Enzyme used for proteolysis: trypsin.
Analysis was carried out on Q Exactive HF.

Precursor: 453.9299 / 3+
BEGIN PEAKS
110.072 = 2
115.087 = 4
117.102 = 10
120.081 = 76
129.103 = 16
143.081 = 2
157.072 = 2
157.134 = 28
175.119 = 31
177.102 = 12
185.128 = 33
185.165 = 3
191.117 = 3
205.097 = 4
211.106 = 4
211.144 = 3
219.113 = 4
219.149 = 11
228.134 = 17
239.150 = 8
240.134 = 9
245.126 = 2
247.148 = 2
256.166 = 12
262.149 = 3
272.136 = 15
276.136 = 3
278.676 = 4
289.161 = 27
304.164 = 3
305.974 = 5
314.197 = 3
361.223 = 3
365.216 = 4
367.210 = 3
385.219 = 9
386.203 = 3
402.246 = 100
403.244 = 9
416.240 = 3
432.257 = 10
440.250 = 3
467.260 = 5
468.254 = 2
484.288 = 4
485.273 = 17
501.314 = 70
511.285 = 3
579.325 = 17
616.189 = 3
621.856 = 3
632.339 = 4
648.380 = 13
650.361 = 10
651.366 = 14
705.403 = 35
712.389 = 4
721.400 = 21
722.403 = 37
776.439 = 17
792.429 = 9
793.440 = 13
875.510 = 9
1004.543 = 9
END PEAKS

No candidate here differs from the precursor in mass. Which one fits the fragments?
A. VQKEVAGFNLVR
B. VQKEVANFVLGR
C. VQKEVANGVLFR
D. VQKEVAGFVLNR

Candidate D, VQKEVAGFVLNR. Matched b and y ions by option: 10 for A, 8 for B, 8 for C and 12 for D.

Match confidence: 0.99
Annotated peaks: 175.119 is y1, 289.161 is y2, 402.246 is y3, 501.314 is y4, 648.380 is y5, 705.403 is y6, 776.439 is y7, 875.510 is y8, 1004.543 is y9, 228.134 is b2, 485.273 is b4, 712.389 is b7, 272.136 is y2-NH3, 385.219 is y3-NH3, 484.288 is y4-NH3, 621.856 is y11-H2O++, 211.106 is b2-NH3, 467.260 is b4-H2O, 177.102 is int GF-CO, 205.097 is int GF, 276.136 is int AGF, 304.164 is int GFV, 386.203 is int QKE, 120.081 is imm F
Apparently also in the isolation window: LAAAFAVSR (2+, m/z 453.26): 185.128 is b2, 256.166 is b3, 262.149 is y2, 432.257 is y4, 579.325 is y5, 650.361 is y6, 721.400 is y7